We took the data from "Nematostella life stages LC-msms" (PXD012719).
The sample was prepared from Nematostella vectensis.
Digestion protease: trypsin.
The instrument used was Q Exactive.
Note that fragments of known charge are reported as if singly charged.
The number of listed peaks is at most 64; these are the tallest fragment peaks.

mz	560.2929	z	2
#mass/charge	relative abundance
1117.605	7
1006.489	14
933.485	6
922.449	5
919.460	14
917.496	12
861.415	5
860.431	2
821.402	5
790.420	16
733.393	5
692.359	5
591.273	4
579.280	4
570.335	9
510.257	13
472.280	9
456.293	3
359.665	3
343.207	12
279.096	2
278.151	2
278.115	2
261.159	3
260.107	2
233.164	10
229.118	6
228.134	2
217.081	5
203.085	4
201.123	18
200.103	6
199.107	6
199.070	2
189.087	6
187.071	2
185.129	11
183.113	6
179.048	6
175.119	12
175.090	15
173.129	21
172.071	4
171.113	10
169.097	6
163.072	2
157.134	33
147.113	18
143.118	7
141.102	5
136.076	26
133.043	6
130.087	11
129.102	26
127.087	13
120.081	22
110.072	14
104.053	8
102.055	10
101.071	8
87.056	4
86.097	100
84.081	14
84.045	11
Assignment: ISEGYNLPAR
Probability correct: 99%
Close rivals: none found
Modifications: none
Theoretical neutral mass: 1118.5720 Da
Share of listed intensity explained: 42%
Cleavages seen: 8 of 9
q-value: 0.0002
Source protein: Protein GDAP2 homolog (gdap2, A7T167)
Measured neutral mass: 1118.571 Da
Order taken from the database: P8-A9
Labelled peaks: 84.045: Imm-E-H2O; 86.097: Imm-L/I; 87.056: Imm-N; 102.055: Imm-E; 136.076: Imm-Y; 173.129: a2; 175.119: y1; 183.113: b2-H2O; 201.123: b2; 343.207: y3; 456.293: y4; 570.335: y5; 733.393: y6; 790.420: y7; 919.460: y8; 1006.489: y9